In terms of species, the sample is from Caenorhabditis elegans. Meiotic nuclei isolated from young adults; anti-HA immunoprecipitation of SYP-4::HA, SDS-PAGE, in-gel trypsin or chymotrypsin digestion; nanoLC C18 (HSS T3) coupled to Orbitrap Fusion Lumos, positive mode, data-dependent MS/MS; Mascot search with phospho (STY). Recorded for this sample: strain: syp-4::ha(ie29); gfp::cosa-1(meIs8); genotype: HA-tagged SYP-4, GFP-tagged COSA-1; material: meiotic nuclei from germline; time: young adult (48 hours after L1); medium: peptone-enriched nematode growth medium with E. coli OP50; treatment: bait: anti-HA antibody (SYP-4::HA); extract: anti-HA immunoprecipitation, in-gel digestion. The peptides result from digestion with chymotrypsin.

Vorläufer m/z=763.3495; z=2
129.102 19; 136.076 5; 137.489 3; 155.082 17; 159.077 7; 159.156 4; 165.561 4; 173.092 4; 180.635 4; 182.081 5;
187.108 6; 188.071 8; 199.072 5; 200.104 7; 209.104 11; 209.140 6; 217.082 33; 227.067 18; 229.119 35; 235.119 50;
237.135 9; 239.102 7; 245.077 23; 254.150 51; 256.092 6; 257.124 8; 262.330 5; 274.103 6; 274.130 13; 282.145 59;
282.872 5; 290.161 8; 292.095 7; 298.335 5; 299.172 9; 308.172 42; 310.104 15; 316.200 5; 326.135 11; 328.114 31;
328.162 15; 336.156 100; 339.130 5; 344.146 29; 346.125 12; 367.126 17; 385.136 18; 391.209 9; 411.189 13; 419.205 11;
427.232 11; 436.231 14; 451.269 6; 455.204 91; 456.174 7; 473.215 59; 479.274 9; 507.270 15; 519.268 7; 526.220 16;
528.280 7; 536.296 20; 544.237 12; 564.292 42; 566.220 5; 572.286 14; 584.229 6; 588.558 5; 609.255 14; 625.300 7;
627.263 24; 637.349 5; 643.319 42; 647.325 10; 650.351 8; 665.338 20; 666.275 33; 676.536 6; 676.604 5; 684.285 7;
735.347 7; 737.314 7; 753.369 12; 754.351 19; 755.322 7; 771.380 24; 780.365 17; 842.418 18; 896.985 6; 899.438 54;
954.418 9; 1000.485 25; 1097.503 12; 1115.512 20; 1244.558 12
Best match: (-17.03)-QAVEDTGAQAVHPGY
Est. probability: 99%
Elemental formula: C66H96N18O24 | Precursor mass error: -0.0 ppm | Explained intensity: 73% | Bonds covered: 12 of 14 | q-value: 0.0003 | Protein match: Propionyl-CoA carboxylase alpha chain, mitochondrial (pcca-1, Q19842) | Taxon: Caenorhabditis elegans | Measured neutral mass: 1524.684 Da | Order not shown by the fragments: Q1-V3
Identified fragments: 182.081 y1; 239.102 y2; 336.156 y3; 473.215 y4; 572.286 y5; 643.319 y6; 771.380 y7; 842.418 y8; 899.438 y9; 1000.485 y10; 1115.512 y11; 1244.558 y12; 282.145 b3; 411.189 b4; 526.220 b5; 627.263 b6; 684.285 b7; 755.322 b8; 954.418 b10; 455.204 y4-H2O; 1097.503 y11-H2O; 609.255 b6-H2O; 666.275 b7-H2O; 737.314 b8-H2O; 155.082 a2; 254.150 a3; 754.351 p-H2O++; 159.077 internal-TG; 199.072 internal-DT-H2O; 200.104 internal-AQ; 209.140 internal-VH-CO; 217.082 internal-DT; 227.067 internal-ED-H2O; 229.119 internal-VE; 235.119 internal-HP; 237.135 internal-VH; 245.077 internal-ED; 256.092 internal-DTG-H2O; 257.124 internal-GAQ; 274.103 internal-DTG; 299.172 internal-QAV; 308.172 internal-AVH; 326.135 internal-VED-H2O; 328.114 internal-EDT-H2O; 328.162 internal-GAQA; 344.146 internal-VED; 346.125 internal-EDT; 391.209 internal-VHPG; 436.231 internal-QAVH; 136.076 Y immonium